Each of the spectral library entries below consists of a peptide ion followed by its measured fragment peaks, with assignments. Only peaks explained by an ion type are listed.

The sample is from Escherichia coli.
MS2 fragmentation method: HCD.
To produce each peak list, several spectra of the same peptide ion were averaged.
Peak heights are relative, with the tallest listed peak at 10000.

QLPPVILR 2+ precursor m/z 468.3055
169.133:516 = PV-CO internal
175.119:665 = y1
197.129:2333 = PV internal
199.180:2325 = IL-CO internal
214.155:3201 = a2
224.139:1442 = b2-H2O
227.175:641 = IL internal
242.150:748 = b2
288.203:390 = y2
299.207:1647 = y5^2
347.734:6680 = y6^2
401.285:494 = y3
459.301:425 = p-H2O^2
500.354:481 = y4
597.409:4099 = y5
677.437:452 = y6-NH3
694.461:10000 = y6
Match confidence: confident, 99%

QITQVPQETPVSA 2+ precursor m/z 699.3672
101.071:3955 = a1
177.087:8337 = y2
214.154:2570 = a2
242.150:2906 = b2
284.160:4125 = PVS internal
329.181:1599 = TQV internal
343.197:2359 = b3
355.160:4972 = PQE internal
373.208:10000 = y4
453.245:2799 = b4-H2O
454.231:3005 = b4-NH3
471.255:2557 = b4
474.258:1663 = y5
552.314:3963 = b5-H2O
553.302:4858 = b5-NH3
570.324:8392 = b5
828.405:4942 = y8
1007.508:2476 = b9-H2O
1025.524:1755 = b9
Match confidence: confident, 99%